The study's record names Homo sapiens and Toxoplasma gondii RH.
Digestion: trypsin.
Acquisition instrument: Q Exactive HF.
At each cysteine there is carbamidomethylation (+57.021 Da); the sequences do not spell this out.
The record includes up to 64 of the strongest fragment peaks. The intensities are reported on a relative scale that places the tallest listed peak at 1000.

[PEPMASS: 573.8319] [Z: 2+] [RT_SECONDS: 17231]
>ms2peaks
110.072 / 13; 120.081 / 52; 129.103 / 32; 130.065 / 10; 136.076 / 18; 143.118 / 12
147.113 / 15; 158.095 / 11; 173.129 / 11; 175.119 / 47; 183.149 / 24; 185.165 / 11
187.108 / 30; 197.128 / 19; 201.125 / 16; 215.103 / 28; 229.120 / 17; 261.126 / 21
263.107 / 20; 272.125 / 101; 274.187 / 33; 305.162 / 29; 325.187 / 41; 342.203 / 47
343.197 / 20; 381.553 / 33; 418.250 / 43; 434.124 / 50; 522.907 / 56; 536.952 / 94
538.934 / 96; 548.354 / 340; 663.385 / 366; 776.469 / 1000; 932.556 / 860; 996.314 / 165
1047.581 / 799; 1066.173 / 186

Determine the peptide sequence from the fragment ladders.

The precursor at m/z 573.8319, charge 2+, has a neutral mass of 1145.649 Da.

In the y series, reading runs from the C-terminus and begins at water plus a proton (19.018):
y1 175.119: +156.101 = R
y(n) 548.354: +373.235 = an unread stretch
y(n) 663.385: +115.031 = D
y(n) 776.469: +113.084 = L/I
y(n) 932.556: +156.087 = a gap (could be R, or G + V, in either order)
y(n) 1047.581: +115.025 = D
From: last y ion; to: whole peptide (MH+); difference: 99.08 = V

From a start of one proton (1.007), the b ions read from the N-terminal end:
b2 215.103: +214.096 = a gap (could be D + V, in either order)
b3 272.125: +57.022 = G

Given the precursor mass, the b ion at 272.125 and the y ion at 776.469 break bonds that are 99.07 apart: V

What the steps support is VDGVLD(373.235 Da)R; they leave the rest open. I and L are not distinguished.

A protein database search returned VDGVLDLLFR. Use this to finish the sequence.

373.235: LLF, 373.237 by calculation
Total: 1145.644 Da calculated, 1145.649 Da from the precursor.

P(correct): 99%
Identified fragments: y(6) 776.47, y(8) 932.56, y(9) 1047.58, y(5) 663.39, y(4) 548.35, b(3) 272.13, immonium F 120.08, internal-LDL 342.20, y(1) 175.12, y(3)-NH3 418.25, a(2) 187.11, y(2)-NH3 305.16, b(2) 215.10, internal-LD 229.12, internal-LD-CO 201.13, y(1)-NH3 158.10